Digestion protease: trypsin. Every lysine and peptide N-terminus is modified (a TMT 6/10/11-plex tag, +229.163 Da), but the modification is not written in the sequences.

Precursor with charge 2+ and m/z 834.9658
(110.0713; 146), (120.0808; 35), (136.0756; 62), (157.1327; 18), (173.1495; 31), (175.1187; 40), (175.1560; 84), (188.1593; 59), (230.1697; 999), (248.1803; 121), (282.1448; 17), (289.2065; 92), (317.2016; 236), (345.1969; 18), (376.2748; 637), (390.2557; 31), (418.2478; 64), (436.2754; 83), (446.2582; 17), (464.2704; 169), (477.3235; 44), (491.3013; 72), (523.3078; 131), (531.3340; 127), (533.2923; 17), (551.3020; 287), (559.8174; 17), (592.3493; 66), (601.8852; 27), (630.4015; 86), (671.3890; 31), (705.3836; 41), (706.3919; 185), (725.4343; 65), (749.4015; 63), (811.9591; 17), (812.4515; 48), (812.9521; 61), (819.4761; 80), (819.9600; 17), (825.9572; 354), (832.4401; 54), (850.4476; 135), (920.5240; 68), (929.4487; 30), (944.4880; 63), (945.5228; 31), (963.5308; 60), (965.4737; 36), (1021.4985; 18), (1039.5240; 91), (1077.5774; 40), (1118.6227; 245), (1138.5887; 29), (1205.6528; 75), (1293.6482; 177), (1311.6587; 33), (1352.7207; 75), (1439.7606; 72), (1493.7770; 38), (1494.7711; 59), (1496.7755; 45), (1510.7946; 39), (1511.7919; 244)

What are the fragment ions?
| m/z | ion |
|---|---|
| 120.0808 | imm(F) |
| 230.1697 | tag ion |
| 289.2065 | a1 |
| 317.2016 | b1 |
| 376.2748 | y1 |
| 436.2754 | a2 |
| 446.2582 | b2-H2O |
| 464.2704 | b2 |
| 491.3013 | y2 |
| 523.3078 | a3 |
| 533.2923 | b3-H2O |
| 551.3020 | b3 |
| 559.8174 | y8^2 |
| 592.3493 | y3 |
| 706.3919 | y4 |
| 749.4015 | b5 |
| 819.4761 | y5 |
| 825.9572 | prec-H2O^2 |
| 832.4401 | b6-H2O |
| 850.4476 | b6 |
| 920.5240 | y6 |
| 945.5228 | b7-H2O |
| 963.5308 | b7 |
| 1077.5774 | b8 |
| 1118.6227 | y8 |
| 1205.6528 | y9 |
| 1293.6482 | b10 |
| 1352.7207 | y10 |

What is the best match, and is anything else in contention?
{"SFSPTTINTDK": "confident, 99%"}

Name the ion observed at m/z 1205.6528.
At m/z 1205.6528: y9, corresponding to the last 9 residues (SPTTINTDK), charge 1+.

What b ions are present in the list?
b1, b2, b3, b5, b6, b7, b8 and b10.